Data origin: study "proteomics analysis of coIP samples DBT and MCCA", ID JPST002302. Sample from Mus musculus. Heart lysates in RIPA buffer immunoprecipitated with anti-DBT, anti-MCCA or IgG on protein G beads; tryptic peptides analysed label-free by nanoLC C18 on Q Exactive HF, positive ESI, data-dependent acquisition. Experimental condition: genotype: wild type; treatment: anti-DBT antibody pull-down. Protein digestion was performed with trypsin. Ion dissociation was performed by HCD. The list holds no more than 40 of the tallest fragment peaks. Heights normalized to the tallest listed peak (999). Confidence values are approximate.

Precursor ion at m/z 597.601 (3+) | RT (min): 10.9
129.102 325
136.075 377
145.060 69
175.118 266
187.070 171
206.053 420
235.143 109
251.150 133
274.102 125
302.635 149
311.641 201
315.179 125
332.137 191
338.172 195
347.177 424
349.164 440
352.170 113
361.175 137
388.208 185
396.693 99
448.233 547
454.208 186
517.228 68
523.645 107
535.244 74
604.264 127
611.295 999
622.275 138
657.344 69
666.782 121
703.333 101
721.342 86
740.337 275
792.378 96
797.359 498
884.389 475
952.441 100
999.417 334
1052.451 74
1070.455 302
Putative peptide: LHHM(ox)SVADSGEYVC(pam)R [90%]
Mods: oxidation on M4 and propionamide on C14
Formula: C74H115N23O25S2
Explained intensity: 79%
Cleavages seen: 13 of 14
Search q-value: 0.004
Order taken from the database: L1-H2
Peak identities: 611.295 -> y4+, 448.233 -> y3+, 797.359 -> y6+, 884.389 -> y7+, 349.164 -> y2+, 136.075 -> imm(Y), 999.417 -> y8+, 1070.455 -> y9+, 740.337 -> y5+, 175.118 -> y1+, 311.641 -> b5++, 332.137 -> y2-NH3+, 454.208 -> b8++, 388.208 -> b3+, 187.070 -> int. AD, 302.635 -> b5-H2O++, 622.275 -> b5+, 361.175 -> b6++, 251.150 -> b2+, 604.264 -> b5-H2O+, 274.102 -> int. ADS, 352.170 -> b6-H2O++, 703.333 -> b6-H2O+, 396.693 -> b7++, 792.378 -> b7+, 721.342 -> b6+, 1052.451 -> y9-H2O+, 535.244 -> b4+, 145.060 -> int. SG, 657.344 -> b6-CH4SO+, 517.228 -> b4-H2O+